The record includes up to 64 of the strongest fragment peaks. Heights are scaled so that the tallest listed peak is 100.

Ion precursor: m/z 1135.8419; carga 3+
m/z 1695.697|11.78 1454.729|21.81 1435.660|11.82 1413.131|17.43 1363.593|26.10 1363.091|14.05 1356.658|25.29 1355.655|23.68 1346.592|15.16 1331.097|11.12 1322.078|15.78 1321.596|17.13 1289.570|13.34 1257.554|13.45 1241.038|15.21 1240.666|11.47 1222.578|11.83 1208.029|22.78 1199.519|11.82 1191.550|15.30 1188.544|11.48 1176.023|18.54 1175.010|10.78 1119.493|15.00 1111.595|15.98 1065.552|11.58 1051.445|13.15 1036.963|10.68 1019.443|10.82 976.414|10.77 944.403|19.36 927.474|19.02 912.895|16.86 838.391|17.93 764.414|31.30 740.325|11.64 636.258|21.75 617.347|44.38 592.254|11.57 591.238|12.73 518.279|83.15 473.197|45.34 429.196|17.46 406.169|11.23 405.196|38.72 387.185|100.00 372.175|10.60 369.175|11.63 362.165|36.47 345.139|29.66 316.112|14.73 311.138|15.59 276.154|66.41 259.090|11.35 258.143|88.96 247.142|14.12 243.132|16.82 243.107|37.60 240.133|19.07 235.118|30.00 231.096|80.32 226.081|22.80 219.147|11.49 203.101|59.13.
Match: TENQYM(+15.99)QDNNREM(+15.99)HKVDEALYFVIEEK
Probability correct: 0.99
Elemental formula: C145H221N39O52S2; Calculated mass: 3404.5289 Da; Mass error: -7.4 ppm; Share of listed intensity explained: 62%; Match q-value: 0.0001
Fragment ions:
  203.101 y3^2
  219.147 internal FV-28
  231.096 b2
  243.107 internal NQ
  243.132 internal IE
  247.142 internal FV
  258.143 y2-18
  259.090 internal EE
  276.154 y2
  311.138 internal YF
  316.112 internal DEA
  345.139 b3
  372.175 internal IEE
  387.185 y3-18
  405.196 y3
  406.169 internal NQY
  429.196 internal DEAL
  473.197 b4
  518.279 y4
  617.347 y5
  636.258 b5
  764.414 y6
  927.474 y7
  1111.595 y9
  1355.655 y11
  1356.658 y11 13C
  1454.729 y12

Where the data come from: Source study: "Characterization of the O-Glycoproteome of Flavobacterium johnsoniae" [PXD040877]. Species sampled: Flavobacterium johnsoniae UW101. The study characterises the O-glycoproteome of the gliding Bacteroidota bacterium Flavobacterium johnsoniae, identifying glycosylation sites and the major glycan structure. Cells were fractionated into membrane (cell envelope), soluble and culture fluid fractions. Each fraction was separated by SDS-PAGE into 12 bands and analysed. Conditions of this sample: strain: UW101; material: soluble fraction; extract: SDS-PAGE gel bands, trypsin digest. Digest: trypsin. MS instrument: Orbitrap Fusion Lumos.